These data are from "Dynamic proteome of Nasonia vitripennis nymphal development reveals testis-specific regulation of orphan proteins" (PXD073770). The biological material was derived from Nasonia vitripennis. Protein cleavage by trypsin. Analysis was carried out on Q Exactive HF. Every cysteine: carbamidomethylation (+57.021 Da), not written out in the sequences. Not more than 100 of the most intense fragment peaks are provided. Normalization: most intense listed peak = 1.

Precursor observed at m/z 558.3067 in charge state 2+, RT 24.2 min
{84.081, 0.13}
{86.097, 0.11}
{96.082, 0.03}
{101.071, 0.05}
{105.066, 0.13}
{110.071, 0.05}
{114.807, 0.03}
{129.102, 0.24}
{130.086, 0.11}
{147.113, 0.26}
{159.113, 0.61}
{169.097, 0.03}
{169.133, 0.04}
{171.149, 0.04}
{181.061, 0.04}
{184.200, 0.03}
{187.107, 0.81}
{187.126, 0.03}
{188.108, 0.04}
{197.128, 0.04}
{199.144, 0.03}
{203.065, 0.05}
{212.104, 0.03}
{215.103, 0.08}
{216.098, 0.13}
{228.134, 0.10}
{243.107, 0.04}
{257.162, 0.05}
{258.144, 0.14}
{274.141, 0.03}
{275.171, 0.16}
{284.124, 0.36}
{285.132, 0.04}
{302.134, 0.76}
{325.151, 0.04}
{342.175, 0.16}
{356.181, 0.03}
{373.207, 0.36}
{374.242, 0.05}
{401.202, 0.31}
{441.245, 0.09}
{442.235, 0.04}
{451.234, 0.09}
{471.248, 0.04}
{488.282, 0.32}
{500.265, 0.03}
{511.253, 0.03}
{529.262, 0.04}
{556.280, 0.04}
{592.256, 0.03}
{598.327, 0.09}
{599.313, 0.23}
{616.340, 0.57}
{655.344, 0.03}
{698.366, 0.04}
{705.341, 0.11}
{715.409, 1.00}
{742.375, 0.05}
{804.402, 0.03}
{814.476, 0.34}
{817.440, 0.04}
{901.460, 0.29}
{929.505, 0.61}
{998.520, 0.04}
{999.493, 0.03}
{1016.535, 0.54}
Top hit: VSDVVQNVQK
Posterior probability: 0.99
Lower-ranked matches: none
Molecular formula: C47H82N14O17
Calculated monoisotopic mass: 1114.5982 Da
Share of listed intensity explained: 83%
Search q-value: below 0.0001
Protein: Serpin domain-containing protein (A0A7M7QHV4)
Organism: Nasonia vitripennis
Observed mass: 1114.599 Da
Stretches of unproven order: none
Peak assignments:
84.081	imm. K-NH3
101.071	imm. Q
129.102	y1-H2O
130.086	y1-NH3
147.113	y1
159.113	a2
169.097	b2-H2O
171.149	internal-VV-CO
187.107	b2
199.144	internal-VV
203.065	internal-SD
215.103	internal-DV
228.134	internal-VQ
243.107	internal-QN
257.162	y2-H2O
258.144	y2-NH3
274.141	a3
275.171	y2
284.124	b3-H2O
302.134	b3
342.175	internal-VQN
373.207	a4
374.242	y3
401.202	b4
441.245	internal-VVQN
488.282	y4
599.313	y5-NH3
616.340	y5
715.409	y6
742.375	b7
814.476	y7
929.505	y8
998.520	y9-H2O
1016.535	y9